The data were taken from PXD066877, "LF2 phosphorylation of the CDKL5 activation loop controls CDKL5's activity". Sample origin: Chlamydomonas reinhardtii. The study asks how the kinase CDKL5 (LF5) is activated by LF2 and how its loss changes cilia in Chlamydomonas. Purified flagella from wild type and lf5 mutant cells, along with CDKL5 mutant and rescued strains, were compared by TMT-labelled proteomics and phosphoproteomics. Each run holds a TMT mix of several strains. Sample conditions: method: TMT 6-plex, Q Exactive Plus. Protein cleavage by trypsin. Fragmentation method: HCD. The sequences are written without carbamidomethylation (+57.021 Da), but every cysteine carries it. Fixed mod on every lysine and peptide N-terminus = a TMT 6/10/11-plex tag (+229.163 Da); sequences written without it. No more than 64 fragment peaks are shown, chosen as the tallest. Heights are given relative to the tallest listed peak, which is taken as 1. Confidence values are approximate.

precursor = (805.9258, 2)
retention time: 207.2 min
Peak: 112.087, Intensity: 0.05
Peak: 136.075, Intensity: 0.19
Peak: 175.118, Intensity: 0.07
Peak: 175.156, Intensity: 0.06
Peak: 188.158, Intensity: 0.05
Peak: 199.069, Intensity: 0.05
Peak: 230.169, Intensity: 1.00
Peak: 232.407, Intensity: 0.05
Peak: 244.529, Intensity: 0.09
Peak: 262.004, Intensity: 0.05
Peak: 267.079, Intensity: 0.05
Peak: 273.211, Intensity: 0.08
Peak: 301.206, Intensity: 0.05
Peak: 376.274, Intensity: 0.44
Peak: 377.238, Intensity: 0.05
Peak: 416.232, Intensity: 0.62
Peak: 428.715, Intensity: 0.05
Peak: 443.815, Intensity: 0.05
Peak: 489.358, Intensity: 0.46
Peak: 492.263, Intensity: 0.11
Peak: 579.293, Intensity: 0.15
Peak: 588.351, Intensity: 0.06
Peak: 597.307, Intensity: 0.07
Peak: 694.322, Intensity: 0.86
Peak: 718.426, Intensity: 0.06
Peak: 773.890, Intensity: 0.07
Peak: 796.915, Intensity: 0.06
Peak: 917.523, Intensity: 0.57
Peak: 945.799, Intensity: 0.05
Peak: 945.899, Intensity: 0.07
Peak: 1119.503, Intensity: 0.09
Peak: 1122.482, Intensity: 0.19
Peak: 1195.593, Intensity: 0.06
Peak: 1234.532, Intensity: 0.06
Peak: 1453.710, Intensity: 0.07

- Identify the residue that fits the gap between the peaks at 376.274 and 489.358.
  The gap equals 113.084 and corresponds to leucine or isoleucine (L/I), which has a residue mass of 113.084.

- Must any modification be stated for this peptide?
  Yes, the peptide bears deamidation on N4.

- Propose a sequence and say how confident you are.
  {"ADYN[Deamidated]AQNDLK": 0.99}

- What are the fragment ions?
  immonium Y at 136.08, whole tag at 230.17, a1 at 273.21, b1 at 301.21, y1 at 376.27, b2 at 416.23, y2 at 489.36, b3 at 579.29, b4 at 694.32, y4 at 718.43, prec-18^2 at 796.92, y6 at 917.52, b8 at 1122.48

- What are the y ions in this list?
  y1, y2, y4 and y6.

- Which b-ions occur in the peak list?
  b1, b2, b3, b4 and b8.

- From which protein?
  Nicastrin (CHLRE_06g294400v5, A0A2K3DQH1), residues 141 to 150.

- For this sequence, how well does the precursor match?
  Error in ppm: +1.1 (calculated m/z 805.9249).